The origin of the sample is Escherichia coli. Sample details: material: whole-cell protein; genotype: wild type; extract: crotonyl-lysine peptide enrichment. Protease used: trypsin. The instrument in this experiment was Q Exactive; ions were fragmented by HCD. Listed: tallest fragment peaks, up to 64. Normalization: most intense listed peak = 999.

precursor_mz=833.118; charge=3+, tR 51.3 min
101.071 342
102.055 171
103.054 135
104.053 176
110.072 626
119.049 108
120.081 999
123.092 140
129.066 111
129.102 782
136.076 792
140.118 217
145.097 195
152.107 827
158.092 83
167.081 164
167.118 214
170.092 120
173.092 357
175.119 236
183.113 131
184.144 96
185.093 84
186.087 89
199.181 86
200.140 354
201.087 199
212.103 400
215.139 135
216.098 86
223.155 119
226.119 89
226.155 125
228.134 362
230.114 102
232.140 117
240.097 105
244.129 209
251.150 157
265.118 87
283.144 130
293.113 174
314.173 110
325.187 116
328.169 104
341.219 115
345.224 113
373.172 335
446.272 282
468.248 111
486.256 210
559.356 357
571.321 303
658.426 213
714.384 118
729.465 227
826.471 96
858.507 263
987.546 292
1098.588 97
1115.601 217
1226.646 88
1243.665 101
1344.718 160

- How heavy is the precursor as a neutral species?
  2496.332 Da, obtained as 3 × (m/z − 1.00728).

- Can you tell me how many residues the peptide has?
  It contains 22 residues.

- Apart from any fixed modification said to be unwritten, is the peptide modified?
  Yes, list crotonylation on K10.

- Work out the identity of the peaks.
  175.119 [y1 +R], 345.224 [y3 +AV], 446.272 [y4 +T], 559.356 [y5 +I], 658.426 [y6 +V], 729.465 [y7 +A], 858.507 [y8 +E], 987.546 [y9 +E], 1115.601 [y10 +Q], 1243.665 [y11 +Q], 1344.718 [y12 +T], 173.092 [b2 +TA], 244.129 [b3 +A], 373.172 [b4 +E], 486.256 [b5 +I], 826.471 [b8 +INL], 158.092 [y1-NH3], 1098.588 [y10-NH3], 1226.646 [y11-NH3], 226.119 [b3-H2O], 468.248 [b5-H2O], 145.097 [a2], 314.173 [int. AEI], 341.219 [int. IIN], 101.071 [immonium Q], 102.055 [immonium E], 104.053 [immonium M]

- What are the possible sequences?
  TAAEIINLMK(+68.03)TQQEEAVITAVR, 99%